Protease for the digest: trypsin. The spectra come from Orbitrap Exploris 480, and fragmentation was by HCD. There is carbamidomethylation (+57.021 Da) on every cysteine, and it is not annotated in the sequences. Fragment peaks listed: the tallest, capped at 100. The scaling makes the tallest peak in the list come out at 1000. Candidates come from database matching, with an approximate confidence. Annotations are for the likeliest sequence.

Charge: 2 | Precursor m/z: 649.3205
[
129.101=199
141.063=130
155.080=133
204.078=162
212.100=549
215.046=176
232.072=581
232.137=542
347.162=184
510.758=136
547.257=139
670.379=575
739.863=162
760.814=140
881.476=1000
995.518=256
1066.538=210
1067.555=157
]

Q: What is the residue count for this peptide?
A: The peptide has 12 residues.

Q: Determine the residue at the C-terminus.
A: Arginine, R.

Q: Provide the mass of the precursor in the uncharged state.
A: The m/z less the proton mass (1.00728), all multiplied by 2, is 1296.626 Da.

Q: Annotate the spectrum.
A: a2 = 204.078 | internal NP = 212.100 | b2 = 232.072 | y2 = 232.137 | y3 = 347.162 | y6 = 670.379 | y8 = 881.476 | y9 = 995.518 | y10 = 1066.538

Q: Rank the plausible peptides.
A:
1) ACANPNPIIDGR	0.99

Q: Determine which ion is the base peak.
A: The ion observed at m/z 881.476 is y8. It represents the last 8 residues (PNPIIDGR), charge 1+.

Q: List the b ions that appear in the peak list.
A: b2.